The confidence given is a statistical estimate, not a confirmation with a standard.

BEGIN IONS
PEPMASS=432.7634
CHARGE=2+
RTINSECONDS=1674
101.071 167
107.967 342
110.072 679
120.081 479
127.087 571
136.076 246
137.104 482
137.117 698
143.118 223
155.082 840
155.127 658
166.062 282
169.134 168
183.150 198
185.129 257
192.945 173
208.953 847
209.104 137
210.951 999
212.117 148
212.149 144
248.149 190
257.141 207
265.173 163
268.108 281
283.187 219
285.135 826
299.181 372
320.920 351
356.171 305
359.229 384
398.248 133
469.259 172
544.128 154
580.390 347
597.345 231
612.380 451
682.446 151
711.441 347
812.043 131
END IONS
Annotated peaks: 101.071 = Imm-Q; 110.072 = Imm-H; 120.081 = Imm-F; 137.117 = y1-H2O; 155.127 = y1; 257.141 = a2; 265.173 = y2-H2O; 283.187 = y2; 285.135 = b2; 356.171 = b3; 359.229 = y6++; 469.259 = b4; 580.390 = y5
Call: FHALIQK[Label:13C(6)15N(2)], near certain, 99%
PTMs: a heavy SILAC label on K7
Calculated monoisotopic mass: 863.5109 Da
Error: +1.6 ppm
Share of listed intensity explained: 37%
Backbone bonds with an ion: 6 of 6
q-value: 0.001
Observed mass: 863.512 Da

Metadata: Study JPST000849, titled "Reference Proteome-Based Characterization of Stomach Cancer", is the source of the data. Sample organism: Homo sapiens. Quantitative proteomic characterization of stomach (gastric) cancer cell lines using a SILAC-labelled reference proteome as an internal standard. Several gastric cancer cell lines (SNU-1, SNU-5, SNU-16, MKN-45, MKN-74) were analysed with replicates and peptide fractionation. Sample conditions: strain: SNU-1; material: cells; health: stomach cancer; fraction: fraction 7. Digestion protease: trypsin. Fragmentation was carried out by HCD, with Q Exactive as the instrument.